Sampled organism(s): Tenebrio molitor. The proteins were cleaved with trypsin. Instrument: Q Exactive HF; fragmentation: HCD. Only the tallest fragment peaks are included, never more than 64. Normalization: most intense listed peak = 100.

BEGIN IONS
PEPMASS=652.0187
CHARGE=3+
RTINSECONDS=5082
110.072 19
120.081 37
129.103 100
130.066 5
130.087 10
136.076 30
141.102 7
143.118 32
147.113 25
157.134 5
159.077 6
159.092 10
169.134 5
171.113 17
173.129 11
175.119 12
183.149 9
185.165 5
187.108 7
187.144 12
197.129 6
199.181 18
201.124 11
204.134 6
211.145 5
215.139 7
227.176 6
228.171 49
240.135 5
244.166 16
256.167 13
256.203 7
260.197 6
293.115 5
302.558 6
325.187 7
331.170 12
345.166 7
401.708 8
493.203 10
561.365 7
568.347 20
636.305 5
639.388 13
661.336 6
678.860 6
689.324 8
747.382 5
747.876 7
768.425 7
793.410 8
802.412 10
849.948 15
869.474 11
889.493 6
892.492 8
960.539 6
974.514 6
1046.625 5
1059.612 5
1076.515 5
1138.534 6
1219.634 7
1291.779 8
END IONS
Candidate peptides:
1. (cam)-VVLTGAHC(cam)VANVDISTIK - 0.70
Observed mass: 1953.034 Da
Peak labels: {"110.072": "Imm-H", "129.103": "a1", "130.087": "y1-NH3", "147.113": "y1", "228.171": "a2", "256.167": "b2", "260.197": "y2", "561.365": "y5", "678.860": "y12++", "793.410": "y15++", "849.948": "y16++", "889.493": "y8", "960.539": "y9", "1059.612": "y10", "1219.634": "y11"}